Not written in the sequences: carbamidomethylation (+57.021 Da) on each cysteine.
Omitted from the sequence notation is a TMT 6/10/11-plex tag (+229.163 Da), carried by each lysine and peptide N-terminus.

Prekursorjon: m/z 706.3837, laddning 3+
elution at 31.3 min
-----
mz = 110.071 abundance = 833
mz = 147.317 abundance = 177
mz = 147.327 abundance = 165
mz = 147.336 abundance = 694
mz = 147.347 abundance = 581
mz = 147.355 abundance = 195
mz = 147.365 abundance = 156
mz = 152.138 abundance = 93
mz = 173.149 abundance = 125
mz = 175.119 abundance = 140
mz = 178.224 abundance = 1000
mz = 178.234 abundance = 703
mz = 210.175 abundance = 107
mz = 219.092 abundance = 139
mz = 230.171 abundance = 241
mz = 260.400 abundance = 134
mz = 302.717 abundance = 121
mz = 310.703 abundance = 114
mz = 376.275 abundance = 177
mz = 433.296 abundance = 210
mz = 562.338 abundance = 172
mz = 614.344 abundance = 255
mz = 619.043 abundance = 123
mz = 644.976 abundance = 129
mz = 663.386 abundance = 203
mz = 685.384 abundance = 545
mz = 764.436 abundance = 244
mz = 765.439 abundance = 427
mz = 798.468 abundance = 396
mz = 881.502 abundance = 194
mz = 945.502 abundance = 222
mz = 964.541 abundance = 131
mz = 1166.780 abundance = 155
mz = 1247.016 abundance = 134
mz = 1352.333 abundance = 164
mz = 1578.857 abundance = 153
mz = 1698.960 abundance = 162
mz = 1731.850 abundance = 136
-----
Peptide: ANAAGALM(+15.99)HATVTTEGK
Certainty: 0.99
Modified residues: oxidation on M8 | Error: -2.8 ppm | Matched intensity: 38% | Bond coverage: 10 of 16 | Protein match: Radial spoke head 14 homolog (Rsph14, A0A0G2K0V7) | Protein positions: 369-385
Fragment assignments:
imm(H) 110.071
cleaved tag 230.171
y1 376.275
y2 433.296
y3 562.338
b5 614.344
y4 663.386
b6 685.384
y5 764.436
b7 798.468
b8-CH4SO 881.502
b8 945.502
y7 964.541

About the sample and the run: Taxon: Rattus norvegicus. Digestion of the proteins employed trypsin. Note that the data were acquired on Q Exactive with HCD fragmentation.